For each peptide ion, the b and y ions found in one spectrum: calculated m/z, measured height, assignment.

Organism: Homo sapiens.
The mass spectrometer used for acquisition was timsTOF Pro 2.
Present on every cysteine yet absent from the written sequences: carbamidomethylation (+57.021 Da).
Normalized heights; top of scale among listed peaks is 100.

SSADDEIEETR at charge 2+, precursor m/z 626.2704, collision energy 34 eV
276.1666[20%] [y2]
405.2092[49%] [y3]
476.1623[100%] [b5]
534.2518[60%] [y4]
605.2049[29%] [b6]
647.3359[73%] [y5]
776.3785[43%] [y6]
847.3316[85%] [b8]
891.4054[53%] [y7]
1006.4324[30%] [y8]
1077.4695[52%] [y9]
1164.5015[70%] [y10]

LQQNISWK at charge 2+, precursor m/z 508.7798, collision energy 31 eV
242.1499[85%] [b2]
333.1921[66%] [y2]
420.2242[100%] [y3]
484.2514[40%] [b4]
533.3082[59%] [y4]
597.3355[35%] [b5]
647.3511[43%] [y5]
775.4097[57%] [y6]
870.4468[58%] [b7]
903.4683[94%] [y7]

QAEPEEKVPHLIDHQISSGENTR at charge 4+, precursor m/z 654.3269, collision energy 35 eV
329.1456[45%] [b3]
390.2096[27%] [y3]
426.1983[48%] [b4]
564.7733[100%] [y10++]
576.2736[44%] [y5]
663.3057[47%] [y6]
678.8287[61%] [y12++]
686.3670[75%] [b12++]
735.3708[45%] [y13++]
750.3376[49%] [y7]
803.9003[43%] [y14++]
812.4099[49%] [b14++]
852.4266[45%] [y15++]
863.4218[54%] [y8]
876.4392[39%] [b15++]
966.0083[20%] [y17++]
991.4803[62%] [y9]
1008.4996[4%] [b9]
1128.5392[21%] [y10]
1356.6503[19%] [y12]

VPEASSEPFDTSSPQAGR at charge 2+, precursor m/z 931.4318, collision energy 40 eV
397.2082[43%] [b4]
484.2402[62%] [b5]
528.2889[84%] [y5]
571.2722[96%] [b6]
615.3209[83%] [y6]
700.3148[73%] [b7]
702.3529[42%] [y7]
797.3676[92%] [b8]
803.4006[51%] [y8]
918.4276[70%] [y9]
944.4360[23%] [b9]
1059.4629[55%] [b10]
1065.4960[27%] [y10]
1160.5106[54%] [b11]
1162.5487[32%] [y11]
1291.5913[100%] [y12]

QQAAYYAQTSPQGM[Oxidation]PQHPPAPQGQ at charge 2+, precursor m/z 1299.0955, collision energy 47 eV
399.1987[99%] [b4]
562.2620[90%] [b5]
694.3519[100%] [y7]
831.4108[43%] [y8]
924.4210[71%] [b8]
1025.4688[82%] [b9]
1056.5221[19%] [y10]
1485.6903[33%] [y14]

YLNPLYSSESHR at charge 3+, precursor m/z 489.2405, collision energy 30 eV
433.1936[100%] [y7++]
528.2525[36%] [y4]
538.2620[78%] [y9++]
615.2845[40%] [y5]
702.3165[55%] [y6]
865.3799[38%] [y7]

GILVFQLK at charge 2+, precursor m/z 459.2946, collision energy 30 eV
260.1969[47%] [y2]
284.1969[18%] [b3]
388.2554[11%] [y3]
535.3239[100%] [y4]
634.3923[52%] [y5]
747.4763[65%] [y6]

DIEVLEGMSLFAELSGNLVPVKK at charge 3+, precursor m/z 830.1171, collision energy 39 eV
229.1183[29%] [b2]
275.2078[28%] [y2]
358.1609[100%] [b3]
457.2293[94%] [b4]
471.2926[52%] [y9++]
471.3289[92%] [y4]
527.8346[32%] [y10++]
570.3134[14%] [b5]
570.3973[45%] [y5]
627.8745[45%] [y12++]
699.3560[22%] [b6]
701.4086[31%] [y13++]
756.3774[18%] [b7]
797.5244[14%] [y7]
801.4667[31%] [y15++]
854.5458[43%] [y8]
866.9869[21%] [y16++]
895.4977[29%] [y17++]
941.5778[23%] [y9]
960.0190[60%] [y18++]
1016.5610[60%] [y19++]
1054.6619[13%] [y10]
1066.0952[24%] [y20++]
1087.5339[11%] [b10]
1130.6165[31%] [y21++]
1183.7045[12%] [y11]
1254.7416[30%] [y12]
1401.8101[13%] [y13]
1601.9261[15%] [y15]

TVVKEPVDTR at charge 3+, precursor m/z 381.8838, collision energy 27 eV
276.1666[58%] [y2]
391.1936[49%] [y3]
428.2867[39%] [b4]
490.2620[53%] [y4]
557.3293[20%] [b5]
587.3148[100%] [y5]
654.3821[23%] [b6]
716.3574[62%] [y6]
844.4523[31%] [y7]

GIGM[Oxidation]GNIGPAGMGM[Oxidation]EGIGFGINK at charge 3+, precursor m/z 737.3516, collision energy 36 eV
431.2613[59%] [y4]
541.2710[11%] [y10++]
578.3297[35%] [y5]
635.3019[21%] [y12++]
635.3511[54%] [y6]
659.3181[53%] [b7]
699.3312[45%] [y14++]
716.3396[35%] [b8]
748.4352[13%] [y7]
776.3683[42%] [y16++]
805.4567[33%] [y8]
934.4993[100%] [y9]
941.4509[28%] [b11]
1072.4915[28%] [b12]
1129.5129[36%] [b13]
1138.5562[4%] [y11]

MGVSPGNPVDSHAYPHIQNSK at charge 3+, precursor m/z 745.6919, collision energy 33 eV
288.1376[31%] [b3]
375.1697[56%] [b4]
476.2463[34%] [y4]
589.3304[37%] [y5]
625.2852[35%] [b13++]
643.2868[100%] [b7]
698.8339[75%] [y12++]
706.8168[49%] [b14++]
726.3893[38%] [y6]
740.3396[44%] [b8]
796.8944[59%] [y14++]
823.4421[37%] [y7]
882.4266[37%] [y16++]
930.9530[38%] [y17++]
974.4690[24%] [y18++]
1041.4669[18%] [b11]
1052.5139[40%] [y20++]
1057.5425[20%] [y9]
1194.6014[19%] [y10]